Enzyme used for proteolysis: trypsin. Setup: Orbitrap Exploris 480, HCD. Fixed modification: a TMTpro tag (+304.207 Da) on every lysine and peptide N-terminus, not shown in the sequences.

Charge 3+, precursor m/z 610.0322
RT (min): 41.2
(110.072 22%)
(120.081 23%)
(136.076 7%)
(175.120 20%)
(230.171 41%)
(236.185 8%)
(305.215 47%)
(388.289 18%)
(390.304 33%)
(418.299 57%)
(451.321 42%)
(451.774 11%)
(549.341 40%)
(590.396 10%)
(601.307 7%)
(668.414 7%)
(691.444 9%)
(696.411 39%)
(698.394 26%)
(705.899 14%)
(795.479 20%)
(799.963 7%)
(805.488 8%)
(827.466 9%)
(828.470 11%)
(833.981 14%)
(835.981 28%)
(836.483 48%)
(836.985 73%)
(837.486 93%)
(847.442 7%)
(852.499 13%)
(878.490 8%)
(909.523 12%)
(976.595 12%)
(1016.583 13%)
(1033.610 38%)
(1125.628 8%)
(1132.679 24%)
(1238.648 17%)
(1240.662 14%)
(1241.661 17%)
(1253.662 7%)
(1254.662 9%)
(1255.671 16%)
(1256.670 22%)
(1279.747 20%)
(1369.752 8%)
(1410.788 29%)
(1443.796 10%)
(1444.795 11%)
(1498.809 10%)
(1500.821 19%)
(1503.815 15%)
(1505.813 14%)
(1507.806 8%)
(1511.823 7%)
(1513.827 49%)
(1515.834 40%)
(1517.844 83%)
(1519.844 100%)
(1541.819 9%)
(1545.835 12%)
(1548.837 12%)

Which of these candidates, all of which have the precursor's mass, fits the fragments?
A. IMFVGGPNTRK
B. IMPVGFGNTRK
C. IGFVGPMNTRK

The peptide is IMFVGGPNTRK (A).

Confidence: 0.99
Assigned peaks: {"y1": 451.321, "y6": 976.595, "y7": 1033.610, "y8": 1132.679, "y9": 1279.747, "y10": 1410.788, "y10²⁺": 705.899, "b1": 418.299, "b2": 549.341, "b3": 696.411, "b4": 795.479, "b5": 852.499, "b6": 909.523, "y2-NH3": 590.396, "y3-NH3": 691.444, "y4-NH3": 805.488, "y5-NH3²⁺": 451.774, "y7-NH3": 1016.583, "a1": 390.304, "a3": 668.414, "Imm-F": 120.081, "intact tag": 305.215}